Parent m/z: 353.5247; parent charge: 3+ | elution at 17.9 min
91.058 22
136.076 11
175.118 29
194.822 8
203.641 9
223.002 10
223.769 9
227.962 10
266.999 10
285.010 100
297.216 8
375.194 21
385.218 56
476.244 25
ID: RIDPTTAER (0.99)
Intensity explained: 40% | Cleavages seen: 4 of 8 | Protein match: Isoleucine--tRNA ligase (ileS, Q04JB0) | Neutral mass: 1057.552 Da | Residues the ladder does not order: R1-D3, P4-T5, A7-E8
Interpreted peaks:
175.118 → y1
375.194 → y3
476.244 → y4
385.218 → b3

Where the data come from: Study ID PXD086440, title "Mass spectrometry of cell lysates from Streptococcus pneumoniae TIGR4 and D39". Organisms in this study: Streptococcus pneumoniae TIGR4 and Streptococcus pneumoniae D39. Recorded for this sample: strain: D39; genotype: wild type; material: cell lysate; extract: size-exclusion fractions 4-5, >10 kDa, SDS-PAGE band. Proteolysis was carried out with trypsin. Mass spectrometer used: Q Exactive HF.